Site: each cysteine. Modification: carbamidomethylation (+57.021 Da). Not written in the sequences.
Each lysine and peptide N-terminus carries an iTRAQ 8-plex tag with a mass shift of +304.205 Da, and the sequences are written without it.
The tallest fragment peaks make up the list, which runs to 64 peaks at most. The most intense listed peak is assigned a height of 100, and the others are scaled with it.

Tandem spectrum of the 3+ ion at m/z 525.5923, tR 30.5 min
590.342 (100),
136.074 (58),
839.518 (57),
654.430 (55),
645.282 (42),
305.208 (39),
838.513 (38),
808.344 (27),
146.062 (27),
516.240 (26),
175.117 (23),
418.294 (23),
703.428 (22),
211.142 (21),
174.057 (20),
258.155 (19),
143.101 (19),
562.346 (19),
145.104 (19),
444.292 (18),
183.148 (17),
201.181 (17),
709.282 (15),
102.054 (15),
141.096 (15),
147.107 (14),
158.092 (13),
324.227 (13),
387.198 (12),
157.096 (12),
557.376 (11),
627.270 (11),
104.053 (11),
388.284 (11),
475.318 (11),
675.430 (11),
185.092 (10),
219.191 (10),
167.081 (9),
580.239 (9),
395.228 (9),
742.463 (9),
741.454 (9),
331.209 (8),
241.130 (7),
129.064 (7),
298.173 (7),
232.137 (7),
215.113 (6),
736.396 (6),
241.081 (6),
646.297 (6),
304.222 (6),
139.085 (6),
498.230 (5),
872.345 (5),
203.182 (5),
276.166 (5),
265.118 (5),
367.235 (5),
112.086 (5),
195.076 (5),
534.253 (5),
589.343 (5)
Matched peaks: immonium E 102.054 | immonium M 104.053 | immonium R-NH3 112.086 | immonium Y 136.074 | y1-NH3 158.092 | y1 175.117 | y2-CH4SO 258.155 | y3-CH4SO 387.198 | b1 418.294 | b2 475.318 | y4-CH4SO 516.240 | a3 562.346 | y4 580.239 | b3 590.342 | y5-CH4SO 645.282 | a4 675.430 | b4 703.428 | y5 709.282 | y6-CH4SO 808.344 | y6 872.345
Match: LGDLYEEEM[+15.9949]R
Chance of being right: 0.99
Chemical formula: C60[13C]7H107N16[15N]O24S; Error: -3.2 ppm; Explained intensity: 44%; Bond coverage: 7 of 9; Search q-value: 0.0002; Protein match: Vimentin (Vim, P20152); Location: 146-155; Taxon: Mus musculus; Neutral mass: 1573.755 Da; Residues whose order the peaks leave open: E7-M9

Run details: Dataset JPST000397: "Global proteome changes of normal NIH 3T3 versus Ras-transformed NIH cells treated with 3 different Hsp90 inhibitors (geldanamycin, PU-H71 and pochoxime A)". Organism: Mus musculus. Sample conditions: material: cultured fibroblast cells; time: 24 h treatment; medium: DMEM with 10% fetal bovine serum; mixed in run: normal NIH-3T3 and Ras-transformed NIH-3T3 cells treated with vehicle (DMSO), geldanamycin, PU-H71 or pochoxime A. Cleaved with trypsin. Acquisition was done on TripleTOF 5600.